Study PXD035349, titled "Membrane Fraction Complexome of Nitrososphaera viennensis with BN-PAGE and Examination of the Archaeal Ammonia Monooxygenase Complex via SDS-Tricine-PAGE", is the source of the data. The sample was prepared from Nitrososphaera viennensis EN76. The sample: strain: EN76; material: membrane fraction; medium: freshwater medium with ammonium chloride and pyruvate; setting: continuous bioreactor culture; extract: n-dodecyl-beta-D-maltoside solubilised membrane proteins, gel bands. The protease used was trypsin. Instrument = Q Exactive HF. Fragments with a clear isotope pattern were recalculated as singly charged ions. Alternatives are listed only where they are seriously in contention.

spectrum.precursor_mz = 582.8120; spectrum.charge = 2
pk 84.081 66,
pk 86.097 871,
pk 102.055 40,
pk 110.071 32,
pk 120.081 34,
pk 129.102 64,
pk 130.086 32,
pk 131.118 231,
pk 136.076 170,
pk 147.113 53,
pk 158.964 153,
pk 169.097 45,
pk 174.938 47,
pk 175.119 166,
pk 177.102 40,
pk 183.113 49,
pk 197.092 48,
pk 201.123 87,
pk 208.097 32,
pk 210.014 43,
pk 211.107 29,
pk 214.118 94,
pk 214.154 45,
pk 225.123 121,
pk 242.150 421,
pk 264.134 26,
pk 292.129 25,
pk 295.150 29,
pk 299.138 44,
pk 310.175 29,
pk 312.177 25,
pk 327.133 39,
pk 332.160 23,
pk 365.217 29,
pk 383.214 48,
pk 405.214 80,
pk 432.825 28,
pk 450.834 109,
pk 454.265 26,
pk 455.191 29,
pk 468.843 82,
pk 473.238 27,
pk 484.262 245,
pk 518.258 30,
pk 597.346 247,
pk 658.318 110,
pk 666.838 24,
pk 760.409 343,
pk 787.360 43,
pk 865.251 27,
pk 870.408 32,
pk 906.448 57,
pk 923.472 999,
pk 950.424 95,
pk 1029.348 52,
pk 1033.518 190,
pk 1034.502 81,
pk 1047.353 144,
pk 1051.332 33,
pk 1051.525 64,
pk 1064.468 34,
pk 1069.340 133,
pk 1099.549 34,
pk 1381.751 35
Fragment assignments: 86.097 imm. L/I, 110.071 imm. H, 136.076 imm. Y, 175.119 y1, 214.154 a2, 225.123 b2-NH3, 242.150 b2, 264.134 internal QY-CO, 292.129 internal QY, 295.150 y2-NH3, 299.138 internal YY-CO, 312.177 y2, 327.133 internal YY, 383.214 y3, 405.214 b3, 455.191 internal QYY, 484.262 y4, 597.346 y5, 760.409 y6, 906.448 y7-NH3, 923.472 y7, 1033.518 y8-H2O, 1034.502 y8-NH3, 1051.525 y8
Proposed peptide: IQYYITAHR
Posterior probability: 99%
Other possibilities: n/a
Formula: C54H81N15O14; Error: +0.6 ppm; Share of listed intensity explained: 65%; Taxon: Nitrososphaera viennensis; Neutral mass: 1163.609 Da